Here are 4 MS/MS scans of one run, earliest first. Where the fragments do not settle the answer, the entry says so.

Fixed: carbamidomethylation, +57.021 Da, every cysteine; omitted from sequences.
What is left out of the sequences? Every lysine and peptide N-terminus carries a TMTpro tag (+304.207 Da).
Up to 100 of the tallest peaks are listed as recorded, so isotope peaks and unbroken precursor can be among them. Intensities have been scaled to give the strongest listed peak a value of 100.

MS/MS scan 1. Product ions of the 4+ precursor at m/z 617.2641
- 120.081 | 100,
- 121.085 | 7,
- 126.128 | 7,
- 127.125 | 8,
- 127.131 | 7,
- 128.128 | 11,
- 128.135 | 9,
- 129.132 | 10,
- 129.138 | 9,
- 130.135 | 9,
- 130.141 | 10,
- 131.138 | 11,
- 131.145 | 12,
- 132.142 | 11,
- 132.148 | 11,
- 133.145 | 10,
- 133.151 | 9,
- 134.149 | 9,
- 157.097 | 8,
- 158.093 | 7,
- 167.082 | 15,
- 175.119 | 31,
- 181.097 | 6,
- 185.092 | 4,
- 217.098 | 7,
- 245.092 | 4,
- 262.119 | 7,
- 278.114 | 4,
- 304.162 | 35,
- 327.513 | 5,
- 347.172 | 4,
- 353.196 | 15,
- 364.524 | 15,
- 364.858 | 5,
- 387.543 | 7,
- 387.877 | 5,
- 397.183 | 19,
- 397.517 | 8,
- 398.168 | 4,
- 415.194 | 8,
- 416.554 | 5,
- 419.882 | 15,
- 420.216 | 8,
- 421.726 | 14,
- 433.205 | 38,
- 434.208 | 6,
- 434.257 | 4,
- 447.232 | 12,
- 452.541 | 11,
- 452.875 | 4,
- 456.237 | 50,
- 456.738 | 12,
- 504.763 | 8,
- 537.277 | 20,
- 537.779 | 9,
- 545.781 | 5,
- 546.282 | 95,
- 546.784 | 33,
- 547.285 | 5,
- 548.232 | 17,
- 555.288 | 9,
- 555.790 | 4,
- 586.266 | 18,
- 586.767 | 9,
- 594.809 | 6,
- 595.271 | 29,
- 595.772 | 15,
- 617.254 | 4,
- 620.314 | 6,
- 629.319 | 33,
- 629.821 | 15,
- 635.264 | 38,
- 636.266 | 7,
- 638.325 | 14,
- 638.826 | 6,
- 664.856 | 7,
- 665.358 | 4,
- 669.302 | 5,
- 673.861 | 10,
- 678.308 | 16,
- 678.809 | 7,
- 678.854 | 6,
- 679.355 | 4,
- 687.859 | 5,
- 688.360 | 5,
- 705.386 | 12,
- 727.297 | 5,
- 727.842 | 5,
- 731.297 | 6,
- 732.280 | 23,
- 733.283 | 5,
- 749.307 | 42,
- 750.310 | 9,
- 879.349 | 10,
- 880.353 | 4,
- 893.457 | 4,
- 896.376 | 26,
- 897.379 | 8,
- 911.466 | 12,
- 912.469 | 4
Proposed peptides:
- ERDHS(+79.97)PT(+79.97)PSVFNSDEER, probability 55%
- ERDHS(+79.97)PTPS(+79.97)VFNSDEER, probability 45%
Source protein: Pre-mRNA 3'-end-processing factor FIP1 (Fip1l1, Q9D824) | Residues: 475-491 | Protein's organism: Mus musculus
Matched peaks, assuming the first:
Imm-F: 120.08
Imm-F M+1: 121.09
reporter ion: 126.13
reporter ion: 127.13
reporter ion: 127.13
reporter ion: 128.13
reporter ion: 128.14
reporter ion: 129.13
reporter ion: 129.14
reporter ion: 130.14
reporter ion: 130.14
reporter ion: 131.14
reporter ion: 131.15
reporter ion: 132.14
reporter ion: 132.15
reporter ion: 133.15
reporter ion: 133.15
reporter ion: 134.15
internal-PS-CO: 157.10
y1-NH3+: 158.09
internal-PS-H2O: 167.08
y1+: 175.12
internal-PS: 185.09
internal-FN: 262.12
y2+: 304.16
b3++: 353.20
y3-H2O+: 415.19
b4++: 421.73
y3+: 433.21
y3+ M+1: 434.21
b1+: 434.26
b5-H3PO4++: 456.24
b5-H3PO4++ M+1: 456.74
b6-H3PO4++: 504.76
y4+: 548.23
b7-H3PO4++: 595.27
b7-H3PO4++ M+1: 595.77
y5+: 635.26
y5+ M+1: 636.27
b3+: 705.39
b9-H2O++: 727.30
y6-H2O+: 731.30
y6-NH3+: 732.28
y6-NH3+ M+1: 733.28
y6+: 749.31
y6+ M+1: 750.31
y7-NH3+: 879.35
y7-NH3+ M+1: 880.35
y7+: 896.38
y7+ M+1: 897.38
b5-H3PO4+: 911.47
b5-H3PO4+ M+1: 912.47

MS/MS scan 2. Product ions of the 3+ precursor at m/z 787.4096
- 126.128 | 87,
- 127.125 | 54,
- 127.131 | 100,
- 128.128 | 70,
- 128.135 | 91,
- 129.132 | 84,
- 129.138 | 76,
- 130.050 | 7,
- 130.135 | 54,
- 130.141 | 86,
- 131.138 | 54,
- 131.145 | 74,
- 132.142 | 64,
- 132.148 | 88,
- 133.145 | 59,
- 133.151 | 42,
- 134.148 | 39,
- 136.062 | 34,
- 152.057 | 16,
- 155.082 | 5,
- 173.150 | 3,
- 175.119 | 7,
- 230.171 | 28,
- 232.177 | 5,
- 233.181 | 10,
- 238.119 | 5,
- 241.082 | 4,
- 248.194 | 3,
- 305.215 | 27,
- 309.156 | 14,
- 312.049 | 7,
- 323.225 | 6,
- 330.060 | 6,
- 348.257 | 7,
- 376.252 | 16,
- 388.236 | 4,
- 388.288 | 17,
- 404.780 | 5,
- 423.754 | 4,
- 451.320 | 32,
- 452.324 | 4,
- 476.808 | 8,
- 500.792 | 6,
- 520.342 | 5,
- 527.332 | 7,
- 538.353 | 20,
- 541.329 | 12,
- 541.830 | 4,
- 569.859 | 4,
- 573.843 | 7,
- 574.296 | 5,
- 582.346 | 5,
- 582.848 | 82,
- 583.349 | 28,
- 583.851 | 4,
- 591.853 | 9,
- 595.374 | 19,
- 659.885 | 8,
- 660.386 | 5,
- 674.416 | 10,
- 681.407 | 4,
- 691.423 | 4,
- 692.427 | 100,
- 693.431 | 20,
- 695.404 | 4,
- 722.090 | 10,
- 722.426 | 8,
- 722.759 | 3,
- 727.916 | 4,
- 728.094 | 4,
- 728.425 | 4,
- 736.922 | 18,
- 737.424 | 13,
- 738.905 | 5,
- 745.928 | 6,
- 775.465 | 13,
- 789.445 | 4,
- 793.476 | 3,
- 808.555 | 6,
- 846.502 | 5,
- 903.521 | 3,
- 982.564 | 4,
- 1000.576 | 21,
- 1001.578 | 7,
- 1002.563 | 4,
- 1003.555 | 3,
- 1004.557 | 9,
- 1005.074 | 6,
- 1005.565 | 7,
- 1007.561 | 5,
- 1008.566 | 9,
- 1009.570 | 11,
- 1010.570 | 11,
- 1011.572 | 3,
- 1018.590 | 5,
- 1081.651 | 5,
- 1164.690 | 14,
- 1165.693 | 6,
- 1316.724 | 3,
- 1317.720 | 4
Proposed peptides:
- AKGSET(+79.97)PGAT(+79.97)PGSK, probability 99%
Source protein: Splicing factor 3B subunit 1 (Sf3b1, Q99NB9) | Residues: 239-252 | Protein's organism: Mus musculus
Matched peaks:
reporter ion: 126.13
reporter ion: 127.13
reporter ion: 127.13
reporter ion: 128.13
reporter ion: 128.14
reporter ion: 129.13
reporter ion: 129.14
reporter ion: 130.14
reporter ion: 130.14
reporter ion: 131.14
reporter ion: 131.15
reporter ion: 132.14
reporter ion: 132.15
reporter ion: 133.15
reporter ion: 133.15
reporter ion: 134.15
internal-PG: 155.08
whole tag: 305.22
a1+: 348.26
b1+: 376.25
y5-H3PO4++: 388.24
b2++: 404.78
y6-H3PO4++: 423.75
y1+: 451.32
y1+ M+1: 452.32
b4++: 476.81
y8-H3PO4++: 500.79
y2-H2O+: 520.34
y2+: 538.35
b5++: 541.33
b5++ M+1: 541.83
b6-H3PO4++: 582.85
b6-H3PO4++ M+1: 583.35
b6-H3PO4++ M+2: 583.85
y3+: 595.37
b8-H3PO4++: 659.89
b8-H3PO4++ M+1: 660.39
y4-H2O+: 674.42
y4+: 692.43
y4+ M+1: 693.43
b9-H3PO4++: 695.40
y5-H3PO4+: 775.47
b2+: 808.56
y6-H3PO4+: 846.50
y7-H3PO4+: 903.52
y8-H3PO4+: 1000.58
y8-H3PO4+ M+1: 1001.58
b5+: 1081.65
b6-H3PO4+: 1164.69
b6-H3PO4+ M+1: 1165.69

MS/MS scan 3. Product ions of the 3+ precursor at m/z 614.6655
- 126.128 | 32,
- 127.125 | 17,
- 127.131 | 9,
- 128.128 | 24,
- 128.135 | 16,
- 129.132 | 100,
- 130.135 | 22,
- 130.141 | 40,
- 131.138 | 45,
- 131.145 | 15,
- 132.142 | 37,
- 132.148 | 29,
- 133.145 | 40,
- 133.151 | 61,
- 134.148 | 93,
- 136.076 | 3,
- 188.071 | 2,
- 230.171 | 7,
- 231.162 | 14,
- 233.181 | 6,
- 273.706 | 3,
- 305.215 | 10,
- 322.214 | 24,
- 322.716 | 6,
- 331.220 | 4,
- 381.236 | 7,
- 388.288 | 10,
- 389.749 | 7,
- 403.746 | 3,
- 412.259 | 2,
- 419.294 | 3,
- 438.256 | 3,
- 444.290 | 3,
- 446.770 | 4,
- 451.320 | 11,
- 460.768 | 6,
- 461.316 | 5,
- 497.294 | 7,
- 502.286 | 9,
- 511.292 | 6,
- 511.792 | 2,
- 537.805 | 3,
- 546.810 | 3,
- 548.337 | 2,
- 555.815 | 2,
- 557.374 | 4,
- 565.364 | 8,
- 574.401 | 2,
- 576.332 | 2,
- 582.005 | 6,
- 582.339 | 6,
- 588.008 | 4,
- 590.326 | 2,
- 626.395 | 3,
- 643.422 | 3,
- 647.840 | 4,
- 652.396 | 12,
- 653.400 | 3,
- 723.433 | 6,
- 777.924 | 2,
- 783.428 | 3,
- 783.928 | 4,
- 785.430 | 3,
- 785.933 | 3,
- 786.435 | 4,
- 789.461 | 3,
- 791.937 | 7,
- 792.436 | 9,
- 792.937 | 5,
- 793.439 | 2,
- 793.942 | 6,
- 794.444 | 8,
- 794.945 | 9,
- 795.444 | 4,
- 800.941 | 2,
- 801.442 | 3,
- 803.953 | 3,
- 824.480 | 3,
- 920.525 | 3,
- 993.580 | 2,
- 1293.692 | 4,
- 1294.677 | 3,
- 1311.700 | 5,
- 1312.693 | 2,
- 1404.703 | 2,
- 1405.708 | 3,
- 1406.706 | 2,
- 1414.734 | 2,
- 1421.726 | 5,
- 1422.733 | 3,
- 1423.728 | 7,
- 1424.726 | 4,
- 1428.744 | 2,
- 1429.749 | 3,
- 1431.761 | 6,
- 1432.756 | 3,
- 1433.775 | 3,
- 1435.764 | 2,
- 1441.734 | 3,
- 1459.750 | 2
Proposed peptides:
- RLS(+79.97)YNTASNK, probability 99%
Source protein: Large ribosomal subunit protein eL34 (Rpl34, Q9D1R9) | Residues: 10-19 | Protein's organism: Mus musculus
Matched peaks:
reporter ion: 126.13
reporter ion: 127.13
reporter ion: 127.13
reporter ion: 128.13
reporter ion: 128.14
reporter ion: 129.13
reporter ion: 130.14
reporter ion: 130.14
reporter ion: 131.14
reporter ion: 131.15
reporter ion: 132.14
reporter ion: 132.15
reporter ion: 133.15
reporter ion: 133.15
reporter ion: 134.15
Imm-Y: 136.08
b1++: 231.16
whole tag: 305.22
b3-H3PO4++: 322.21
b3-H3PO4++ M+1: 322.72
b4-H3PO4++: 403.75
y1+: 451.32
b5-H3PO4++: 460.77
b1+: 461.32
b6-H3PO4++: 511.29
b6-H3PO4++ M+1: 511.79
b7-H3PO4++: 546.81
y2-NH3+: 548.34
b2-NH3+: 557.37
y2+: 565.36
b2+: 574.40
precursor-H3PO4+++: 582.01
precursor-H3PO4+++ M+1: 582.34
b8-H3PO4++: 590.33
b3-H3PO4+: 643.42
y3+: 652.40
y3+ M+1: 653.40
y4+: 723.43
y5+: 824.48
b5-H3PO4+: 920.53
b9-H3PO4+: 1293.69

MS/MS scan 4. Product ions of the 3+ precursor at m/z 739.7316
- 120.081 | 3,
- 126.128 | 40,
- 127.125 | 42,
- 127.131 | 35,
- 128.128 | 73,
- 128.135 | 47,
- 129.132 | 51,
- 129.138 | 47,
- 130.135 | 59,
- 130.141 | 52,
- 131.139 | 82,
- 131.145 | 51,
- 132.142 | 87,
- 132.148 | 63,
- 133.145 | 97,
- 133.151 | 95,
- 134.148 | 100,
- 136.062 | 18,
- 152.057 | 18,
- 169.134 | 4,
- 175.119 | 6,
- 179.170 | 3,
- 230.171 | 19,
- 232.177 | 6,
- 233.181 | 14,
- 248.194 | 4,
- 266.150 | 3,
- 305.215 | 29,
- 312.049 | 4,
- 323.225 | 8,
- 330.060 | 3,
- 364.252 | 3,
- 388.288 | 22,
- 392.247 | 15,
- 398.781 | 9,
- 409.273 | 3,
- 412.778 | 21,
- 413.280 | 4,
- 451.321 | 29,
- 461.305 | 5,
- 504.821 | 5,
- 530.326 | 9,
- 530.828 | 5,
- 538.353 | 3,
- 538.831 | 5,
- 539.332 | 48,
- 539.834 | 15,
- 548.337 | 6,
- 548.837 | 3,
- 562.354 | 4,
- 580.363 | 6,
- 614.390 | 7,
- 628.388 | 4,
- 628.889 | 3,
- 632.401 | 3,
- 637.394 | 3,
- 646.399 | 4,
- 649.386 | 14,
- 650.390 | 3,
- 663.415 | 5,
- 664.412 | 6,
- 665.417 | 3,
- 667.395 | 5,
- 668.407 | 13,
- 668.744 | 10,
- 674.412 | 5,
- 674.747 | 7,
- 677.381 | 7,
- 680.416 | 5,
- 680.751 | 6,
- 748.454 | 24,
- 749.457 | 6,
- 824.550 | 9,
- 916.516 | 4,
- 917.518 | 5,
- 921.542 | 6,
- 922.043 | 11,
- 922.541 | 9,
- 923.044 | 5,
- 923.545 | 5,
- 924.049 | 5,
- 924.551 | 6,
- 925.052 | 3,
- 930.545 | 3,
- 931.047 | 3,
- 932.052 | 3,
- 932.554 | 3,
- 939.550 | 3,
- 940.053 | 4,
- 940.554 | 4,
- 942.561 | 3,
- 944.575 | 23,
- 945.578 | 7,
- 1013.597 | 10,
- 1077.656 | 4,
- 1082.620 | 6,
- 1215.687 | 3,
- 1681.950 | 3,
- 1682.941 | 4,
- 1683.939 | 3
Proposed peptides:
- SKPSS(+79.97)PVVS(+79.97)EK, probability 80%
- SKPS(+79.97)SPVVS(+79.97)EK, probability 15%
Source protein: SAM and SH3 domain-containing protein 3 (Sash3, Q8K352) | Residues: 34-44 | Protein's organism: Mus musculus
Matched peaks, assuming the first:
reporter ion: 126.13
reporter ion: 127.13
reporter ion: 127.13
reporter ion: 128.13
reporter ion: 128.14
reporter ion: 129.13
reporter ion: 129.14
reporter ion: 130.14
reporter ion: 130.14
reporter ion: 131.14
reporter ion: 131.15
reporter ion: 132.14
reporter ion: 132.15
reporter ion: 133.15
reporter ion: 133.15
reporter ion: 134.15
whole tag: 305.22
a1+: 364.25
b1+: 392.25
b2++: 412.78
b2++ M+1: 413.28
y1+: 451.32
b3++: 461.31
b4++: 504.82
b5-H3PO4++: 539.33
b5-H3PO4++ M+1: 539.83
y2-H2O+: 562.35
y2+: 580.36
b7-H3PO4++: 637.39
y3-H3PO4+: 649.39
y3-H3PO4+ M+1: 650.39
b7-H2O++: 677.38
y4-H3PO4+: 748.45
y4-H3PO4+ M+1: 749.46
b2+: 824.55
y6-H3PO4+: 944.58
y6-H3PO4+ M+1: 945.58
b5-H3PO4+: 1077.66

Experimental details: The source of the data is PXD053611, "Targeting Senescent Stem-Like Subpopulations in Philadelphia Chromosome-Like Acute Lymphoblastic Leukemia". The biological material was derived from Mus musculus. The study looks for mechanisms of therapeutic escape in CRLF2-rearranged Ph-like acute lymphoblastic leukemia patient-derived xenografts treated in vivo with the JAK inhibitor ruxolitinib. Leukemia cells harvested at five treatment timepoints from two xenograft models were combined in one TMT16 phosphoproteomics pool. The pool was fractionated, and each run is one fraction. Sample details: run type: fraction series; material: leukemia cells from xenograft; health: CRLF2-rearranged Ph-like B-cell acute lymphoblastic leukemia; treatment: ruxolitinib in vivo; extract: TiO2 phosphopeptide enrichment; mixed channels: ruxolitinib 0, 3, 7, 28, 56 days in two xenograft models; fraction: 4. Protease used: trypsin. The instrument was Q Exactive HF, and the fragmentation method was HCD.